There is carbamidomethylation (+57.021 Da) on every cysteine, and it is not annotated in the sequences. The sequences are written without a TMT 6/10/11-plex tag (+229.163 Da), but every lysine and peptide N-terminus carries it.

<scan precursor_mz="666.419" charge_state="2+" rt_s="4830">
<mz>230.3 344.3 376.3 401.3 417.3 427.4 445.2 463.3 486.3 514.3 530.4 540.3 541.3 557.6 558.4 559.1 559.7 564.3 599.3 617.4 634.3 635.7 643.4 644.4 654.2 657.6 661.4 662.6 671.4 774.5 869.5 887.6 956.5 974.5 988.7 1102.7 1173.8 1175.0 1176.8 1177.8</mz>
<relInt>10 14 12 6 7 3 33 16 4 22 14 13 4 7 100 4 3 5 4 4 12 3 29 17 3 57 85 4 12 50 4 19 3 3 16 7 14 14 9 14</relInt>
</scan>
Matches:
#1 NTIIPTSK (confidence 0.99)
Modifications: only the fixed ones; Chemical formula: C54[13C]8H108N12[15N]2O17; Monoisotopic mass: 1330.8226 Da; Protein: Trafficking protein particle complex subunit 8 (PAPYR_5739, A0ABQ8UJE2); Residues: 306-313; Stretches of unproven order: none
Identified fragments: b1 (344.3); y1 (376.3); a2 (417.3); b2-H2O (427.4); b2 (445.2); y2 (463.3); a3 (530.4); b3-H2O (540.3); b3 (558.4); y3 (564.3); y4-H2O (643.4); precursor-H2O^2 (657.6); y4 (661.4); b4 (671.4); y5 (774.5); b6 (869.5); y6 (887.6); b7 (956.5); y7 (988.7)

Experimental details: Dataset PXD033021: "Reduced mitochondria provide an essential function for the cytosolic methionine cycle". organism=Paratrimastix pyriformis. Protease used: trypsin. Spectra were recorded on Orbitrap Fusion using CID fragmentation. Fragment tolerance: 0.5 m/z.